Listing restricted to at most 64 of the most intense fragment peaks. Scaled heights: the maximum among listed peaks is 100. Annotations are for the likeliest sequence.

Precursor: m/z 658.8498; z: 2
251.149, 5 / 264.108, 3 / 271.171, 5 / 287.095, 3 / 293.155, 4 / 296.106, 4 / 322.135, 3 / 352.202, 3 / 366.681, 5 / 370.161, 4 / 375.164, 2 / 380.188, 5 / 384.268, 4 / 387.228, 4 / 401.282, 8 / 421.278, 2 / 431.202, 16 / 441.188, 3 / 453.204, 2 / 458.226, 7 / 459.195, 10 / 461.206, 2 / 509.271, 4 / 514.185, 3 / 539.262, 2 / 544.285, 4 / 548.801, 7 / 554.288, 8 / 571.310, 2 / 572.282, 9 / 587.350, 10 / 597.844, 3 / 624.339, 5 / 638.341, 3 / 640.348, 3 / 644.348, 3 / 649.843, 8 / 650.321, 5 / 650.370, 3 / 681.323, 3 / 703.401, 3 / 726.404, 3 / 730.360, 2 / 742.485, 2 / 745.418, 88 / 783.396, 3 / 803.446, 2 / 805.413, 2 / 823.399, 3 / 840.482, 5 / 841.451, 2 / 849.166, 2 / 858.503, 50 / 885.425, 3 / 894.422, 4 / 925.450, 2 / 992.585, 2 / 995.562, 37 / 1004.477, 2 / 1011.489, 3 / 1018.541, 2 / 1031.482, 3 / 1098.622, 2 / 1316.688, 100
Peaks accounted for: 401.282 is y3 | 587.350 is y5 | 745.418 is y7 | 858.503 is y8 | 995.562 is y9 | 548.801 is y10++ | 322.135 is b3 | 459.195 is b4 | 572.282 is b5 | 730.360 is b7 | 384.268 is y3-NH3 | 840.482 is y8-H2O | 441.188 is b4-H2O | 1011.489 is b10-H2O | 431.202 is a4 | 544.285 is a5 | 649.843 is p-H2O++ | 1316.688 is p | 251.149 is HL internal
Peptide: GYTHLSAGELLR
Confidence: 0.99
Theoretical neutral mass: 1315.6884 Da
Share of listed intensity explained: 72%
Bonds covered: 6 of 11
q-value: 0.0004
Source protein: UMP-CMP kinase (Cmpk1, Q9DBP5)
Measured neutral mass: 1315.685 Da
Cleavage: one end was not made by the enzyme
Residues whose order the peaks leave open: G1-Y2, S6-A7, G8-E9, L10-R12

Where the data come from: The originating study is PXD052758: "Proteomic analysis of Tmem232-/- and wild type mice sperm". Sample origin: Mus musculus. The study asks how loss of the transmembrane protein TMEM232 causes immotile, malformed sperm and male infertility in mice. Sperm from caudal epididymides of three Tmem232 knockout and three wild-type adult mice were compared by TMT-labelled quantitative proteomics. The sample: material: sperm from caudal epididymis; time: 8 weeks old; multiplexed genotypes: Tmem232 knockout and wild type. The proteins had been digested by trypsin. MS used: timsTOF Pro. Processing: isotope clusters collapsed and converted to charge 1; other peaks left as measured.